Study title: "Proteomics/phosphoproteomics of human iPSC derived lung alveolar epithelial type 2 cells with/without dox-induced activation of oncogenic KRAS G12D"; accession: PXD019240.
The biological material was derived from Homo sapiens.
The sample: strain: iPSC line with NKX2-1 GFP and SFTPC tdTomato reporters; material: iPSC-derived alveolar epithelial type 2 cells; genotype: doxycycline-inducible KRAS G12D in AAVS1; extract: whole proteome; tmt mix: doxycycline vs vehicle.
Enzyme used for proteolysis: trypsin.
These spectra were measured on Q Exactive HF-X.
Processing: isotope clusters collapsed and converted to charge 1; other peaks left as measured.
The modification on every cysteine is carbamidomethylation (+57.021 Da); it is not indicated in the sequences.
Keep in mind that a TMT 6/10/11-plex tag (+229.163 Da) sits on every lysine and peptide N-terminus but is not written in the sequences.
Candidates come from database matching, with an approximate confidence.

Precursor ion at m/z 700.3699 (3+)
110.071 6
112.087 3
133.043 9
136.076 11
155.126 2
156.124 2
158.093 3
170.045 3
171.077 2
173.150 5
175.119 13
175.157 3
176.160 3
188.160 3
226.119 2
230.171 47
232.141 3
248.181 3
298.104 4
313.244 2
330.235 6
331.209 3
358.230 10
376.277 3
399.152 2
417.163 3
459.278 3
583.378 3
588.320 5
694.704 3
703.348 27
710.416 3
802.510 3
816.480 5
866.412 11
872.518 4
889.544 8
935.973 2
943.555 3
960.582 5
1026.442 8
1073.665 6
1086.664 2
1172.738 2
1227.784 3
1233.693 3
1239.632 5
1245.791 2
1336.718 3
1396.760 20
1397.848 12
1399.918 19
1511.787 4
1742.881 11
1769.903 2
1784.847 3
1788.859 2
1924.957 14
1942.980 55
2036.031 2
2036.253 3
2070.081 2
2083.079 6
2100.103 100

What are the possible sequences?
QTEDYCLASNKVGR - high

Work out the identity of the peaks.
- 112.09: R-NH3 immonium
- 133.04: C(cam) immonium
- 136.08: Y immonium
- 158.09: y(1)-NH3
- 175.12: y(1)
- 230.17: tag ion
- 232.14: y(2)
- 330.24: a(1)
- 331.21: y(3)
- 358.23: b(1)
- 459.28: b(2)
- 588.32: b(3)
- 703.35: b(4)
- 802.51: y(5)
- 866.41: b(5)
- 872.52: y(6)-NH3
- 889.54: y(6)
- 943.56: y(7)-NH3
- 960.58: y(7)
- 1026.44: b(6)
- 1073.67: y(8)
- 1233.69: y(9)
- 1396.76: y(10)
- 1511.79: y(11)

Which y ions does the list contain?
y1, y2, y3, y5, y6, y7, y8, y9, y10 and y11.